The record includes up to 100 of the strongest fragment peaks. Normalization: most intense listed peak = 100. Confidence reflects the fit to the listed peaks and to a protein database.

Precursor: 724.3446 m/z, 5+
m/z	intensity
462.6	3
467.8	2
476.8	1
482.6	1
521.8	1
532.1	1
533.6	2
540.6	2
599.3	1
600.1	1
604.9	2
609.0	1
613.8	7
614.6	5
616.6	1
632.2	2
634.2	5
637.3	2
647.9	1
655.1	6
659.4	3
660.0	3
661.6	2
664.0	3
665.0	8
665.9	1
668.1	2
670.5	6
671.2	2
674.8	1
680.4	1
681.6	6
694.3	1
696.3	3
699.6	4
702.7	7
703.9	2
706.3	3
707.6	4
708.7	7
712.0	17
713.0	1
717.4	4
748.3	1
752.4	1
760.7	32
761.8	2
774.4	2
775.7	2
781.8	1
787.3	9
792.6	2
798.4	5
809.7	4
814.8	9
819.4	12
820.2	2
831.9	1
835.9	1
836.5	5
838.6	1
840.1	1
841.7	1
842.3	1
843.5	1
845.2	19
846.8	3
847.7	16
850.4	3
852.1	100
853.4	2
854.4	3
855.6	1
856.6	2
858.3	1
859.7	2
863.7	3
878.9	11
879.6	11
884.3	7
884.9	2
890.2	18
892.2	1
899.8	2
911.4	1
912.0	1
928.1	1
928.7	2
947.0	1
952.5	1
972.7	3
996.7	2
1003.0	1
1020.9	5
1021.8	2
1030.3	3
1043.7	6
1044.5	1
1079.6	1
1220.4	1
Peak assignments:
mz,ion
760.7,y20^3
Possible peptides:
1. DVMQNHLLQM[Oxidation]LC[Propionamide]LVAMEKPASTNSDDVRDEK - 0.65
2. DVM[Oxidation]QNHLLQMLC[Propionamide]LVAMEKPASTNSDDVRDEK - 0.15
Positional isomers that this scan does not fully resolve.
Species: Homo sapiens
Precursor neutral mass: 3616.687 Da

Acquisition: The analysed material came from Homo sapiens. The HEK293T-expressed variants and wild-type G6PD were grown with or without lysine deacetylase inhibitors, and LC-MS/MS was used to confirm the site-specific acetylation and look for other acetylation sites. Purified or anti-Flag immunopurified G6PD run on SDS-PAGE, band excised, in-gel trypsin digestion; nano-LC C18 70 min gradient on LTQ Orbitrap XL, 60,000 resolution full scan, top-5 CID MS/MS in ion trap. Conditions of this sample: strain: HEK293T; material: Flag-immunopurified G6PD from cells; genotype: G6PD site-specific acetyl-lysine K432; extract: in-gel trypsin digest of G6PD band. Proteolytic enzyme: trypsin. The data were collected using CID fragmentation. Fragments were measured at unit resolution, so match them within 0.5 m/z.